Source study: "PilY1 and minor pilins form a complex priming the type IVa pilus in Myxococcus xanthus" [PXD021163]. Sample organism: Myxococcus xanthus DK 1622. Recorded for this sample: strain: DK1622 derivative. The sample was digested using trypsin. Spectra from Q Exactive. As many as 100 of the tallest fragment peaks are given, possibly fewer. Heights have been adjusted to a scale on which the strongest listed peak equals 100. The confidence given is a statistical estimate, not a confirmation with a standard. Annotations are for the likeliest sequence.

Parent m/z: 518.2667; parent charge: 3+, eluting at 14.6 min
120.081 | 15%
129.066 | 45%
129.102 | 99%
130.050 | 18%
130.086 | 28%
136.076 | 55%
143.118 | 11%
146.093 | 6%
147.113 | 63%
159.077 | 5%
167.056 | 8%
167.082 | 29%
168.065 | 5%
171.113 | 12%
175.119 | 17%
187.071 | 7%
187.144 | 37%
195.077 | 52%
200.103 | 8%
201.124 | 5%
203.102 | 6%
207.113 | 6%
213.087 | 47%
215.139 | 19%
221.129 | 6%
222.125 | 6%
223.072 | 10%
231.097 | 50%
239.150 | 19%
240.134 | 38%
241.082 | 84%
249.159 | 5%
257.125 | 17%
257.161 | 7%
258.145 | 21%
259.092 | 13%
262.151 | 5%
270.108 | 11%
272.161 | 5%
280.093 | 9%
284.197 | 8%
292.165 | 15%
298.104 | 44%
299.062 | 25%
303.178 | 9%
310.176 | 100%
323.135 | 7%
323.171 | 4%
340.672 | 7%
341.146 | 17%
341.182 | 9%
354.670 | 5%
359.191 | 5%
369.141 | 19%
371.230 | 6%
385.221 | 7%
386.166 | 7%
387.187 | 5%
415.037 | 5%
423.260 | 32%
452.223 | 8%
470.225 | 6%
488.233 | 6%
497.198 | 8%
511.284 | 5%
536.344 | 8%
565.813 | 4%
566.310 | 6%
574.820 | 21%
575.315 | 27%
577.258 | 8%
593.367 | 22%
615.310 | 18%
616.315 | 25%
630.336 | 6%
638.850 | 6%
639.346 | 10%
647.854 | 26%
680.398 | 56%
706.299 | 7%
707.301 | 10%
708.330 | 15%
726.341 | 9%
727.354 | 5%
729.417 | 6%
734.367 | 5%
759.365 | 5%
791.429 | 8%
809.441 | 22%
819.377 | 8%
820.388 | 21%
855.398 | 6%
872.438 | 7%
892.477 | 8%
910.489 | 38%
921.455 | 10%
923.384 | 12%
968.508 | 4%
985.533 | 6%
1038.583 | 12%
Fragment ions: y2 310.176 | y1-H2O 129.102 | b2-H2O 241.082 | y1 147.113 | y6 680.398 | imm. Y 136.076 | a2 231.097 | internal-GA 129.066 | b3-H2O 298.104 | y8 910.489 | internal-SGL-H2O 240.134 | y3 423.260 | y1-NH3 130.086 | y10-NH3++ 575.315 | y12++ 647.854 | y5 593.367 | y7 809.441 | internal-SGL 258.145 | y10-H2O++ 574.820 | b4-H2O 369.141 | internal-GAQ 257.125 | y2-H2O 292.165 | b2 259.092 | internal-GL 171.113 | y9 1038.583 | internal-GL-CO 143.118 | y12-NH3++ 639.346 | b7-H2O 726.341 | internal-KTE-H2O 341.182 | b5-H2O 497.198 | internal-GLI 284.197 | y7-H2O 791.429 | y8-H2O 892.477 | y4 536.344 | internal-AQ 200.103 | internal-GAQK 385.221 | internal-QK 257.161 | internal-EG 187.071 | internal-EGAQ 386.166 | internal-SGLI 371.230 | y12-H2O++ 638.850 | internal-ESGL 387.187 | internal-EG-CO 159.077 | y9-NH3++ 511.284 | internal-KTE 359.191
Candidate: EEGAQKTESGLIYK (secure)
PTMs: none | Calculated monoisotopic mass: 1551.7781 Da | Mass error: +0.1 ppm | Matched intensity: 63% | Cleavages seen: 10 of 13 | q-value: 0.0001 | Organism: Myxococcus xanthus | Neutral mass: 1551.778 Da | Order not fixed by the main ion series: G3-Q5